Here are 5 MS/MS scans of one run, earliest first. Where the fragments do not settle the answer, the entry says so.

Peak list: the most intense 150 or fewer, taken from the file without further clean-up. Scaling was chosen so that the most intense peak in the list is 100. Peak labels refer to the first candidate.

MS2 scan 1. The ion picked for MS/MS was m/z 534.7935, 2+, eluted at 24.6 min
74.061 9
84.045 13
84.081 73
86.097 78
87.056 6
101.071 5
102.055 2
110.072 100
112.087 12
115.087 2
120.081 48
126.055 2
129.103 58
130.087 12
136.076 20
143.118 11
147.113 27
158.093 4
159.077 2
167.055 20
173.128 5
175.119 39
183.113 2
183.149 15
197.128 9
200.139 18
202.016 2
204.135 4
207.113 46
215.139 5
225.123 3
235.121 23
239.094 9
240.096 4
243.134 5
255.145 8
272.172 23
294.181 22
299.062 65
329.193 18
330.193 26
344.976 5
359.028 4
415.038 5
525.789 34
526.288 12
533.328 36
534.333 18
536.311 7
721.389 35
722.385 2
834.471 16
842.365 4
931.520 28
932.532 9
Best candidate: no reliable match
Observed mass: 1067.572 Da

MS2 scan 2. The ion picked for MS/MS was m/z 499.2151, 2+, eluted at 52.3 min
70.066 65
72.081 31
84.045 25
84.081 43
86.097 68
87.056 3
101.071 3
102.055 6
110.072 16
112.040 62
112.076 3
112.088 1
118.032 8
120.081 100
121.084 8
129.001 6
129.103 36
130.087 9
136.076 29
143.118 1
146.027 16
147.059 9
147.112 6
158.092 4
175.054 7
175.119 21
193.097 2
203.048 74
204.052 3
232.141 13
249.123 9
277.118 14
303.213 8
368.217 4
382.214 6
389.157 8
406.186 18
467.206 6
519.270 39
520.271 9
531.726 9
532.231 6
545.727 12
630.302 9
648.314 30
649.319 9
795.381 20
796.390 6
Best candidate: no reliable match
Observed mass: 996.416 Da

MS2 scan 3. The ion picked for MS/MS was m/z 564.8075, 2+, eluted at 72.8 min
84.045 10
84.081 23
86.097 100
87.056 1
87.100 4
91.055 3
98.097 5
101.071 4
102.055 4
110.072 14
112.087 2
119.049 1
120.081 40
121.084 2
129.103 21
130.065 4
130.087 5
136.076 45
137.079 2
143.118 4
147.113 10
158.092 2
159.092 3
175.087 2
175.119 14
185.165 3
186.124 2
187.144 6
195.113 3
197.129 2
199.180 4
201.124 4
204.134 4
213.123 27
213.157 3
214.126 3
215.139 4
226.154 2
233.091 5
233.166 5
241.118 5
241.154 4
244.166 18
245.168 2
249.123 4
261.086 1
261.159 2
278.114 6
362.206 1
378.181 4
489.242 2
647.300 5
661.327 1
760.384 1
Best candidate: unassigned
Observed mass: 1127.600 Da

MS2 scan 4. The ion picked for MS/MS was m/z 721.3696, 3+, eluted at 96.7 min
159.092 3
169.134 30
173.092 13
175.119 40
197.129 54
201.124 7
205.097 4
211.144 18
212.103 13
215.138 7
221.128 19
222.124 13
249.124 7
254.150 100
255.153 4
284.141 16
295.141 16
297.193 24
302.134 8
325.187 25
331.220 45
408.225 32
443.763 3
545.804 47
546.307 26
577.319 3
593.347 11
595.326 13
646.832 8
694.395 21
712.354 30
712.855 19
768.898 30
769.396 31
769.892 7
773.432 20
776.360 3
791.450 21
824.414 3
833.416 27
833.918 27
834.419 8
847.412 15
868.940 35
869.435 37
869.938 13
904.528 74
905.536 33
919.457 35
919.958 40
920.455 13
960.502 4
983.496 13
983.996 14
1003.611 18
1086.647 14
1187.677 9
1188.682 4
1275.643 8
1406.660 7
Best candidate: unassigned
Observed mass: 2161.087 Da

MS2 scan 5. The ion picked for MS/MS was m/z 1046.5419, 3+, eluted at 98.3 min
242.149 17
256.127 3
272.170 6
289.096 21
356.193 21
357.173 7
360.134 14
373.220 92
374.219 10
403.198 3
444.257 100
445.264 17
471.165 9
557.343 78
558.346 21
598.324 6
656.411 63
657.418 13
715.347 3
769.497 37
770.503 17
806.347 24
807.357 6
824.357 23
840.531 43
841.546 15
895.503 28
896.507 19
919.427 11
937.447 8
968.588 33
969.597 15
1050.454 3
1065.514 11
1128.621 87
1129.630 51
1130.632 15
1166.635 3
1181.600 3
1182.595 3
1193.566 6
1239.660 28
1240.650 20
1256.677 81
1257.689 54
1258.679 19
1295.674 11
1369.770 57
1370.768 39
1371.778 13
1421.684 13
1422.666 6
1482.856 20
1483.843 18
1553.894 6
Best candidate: no confident match
Observed mass: 3136.604 Da

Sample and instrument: Taxonomy: Arabidopsis thaliana. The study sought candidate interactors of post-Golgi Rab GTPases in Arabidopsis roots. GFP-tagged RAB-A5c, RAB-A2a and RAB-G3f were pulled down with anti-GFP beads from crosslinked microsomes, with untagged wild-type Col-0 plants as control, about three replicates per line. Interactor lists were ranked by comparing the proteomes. Liquid-grown seedling roots treated with NAA; DTSSP crosslinking, microsome solubilisation in CHAPS, anti-GFP magnetic bead co-IP; short SDS-PAGE, in-gel trypsin digestion; C18 nanoLC 60 min gradient, Q Exactive HF, top-12 HCD. The sample: strain: Col-0; material: roots; treatment: naphthyl acetic acid; dose: 5 µM; time: 3 days after treatment (17 days growth); medium: 0.3x Murashige and Skoog, 1% sucrose, liquid; extract: anti-GFP co-immunoprecipitation of crosslinked microsomes. Protease used: trypsin.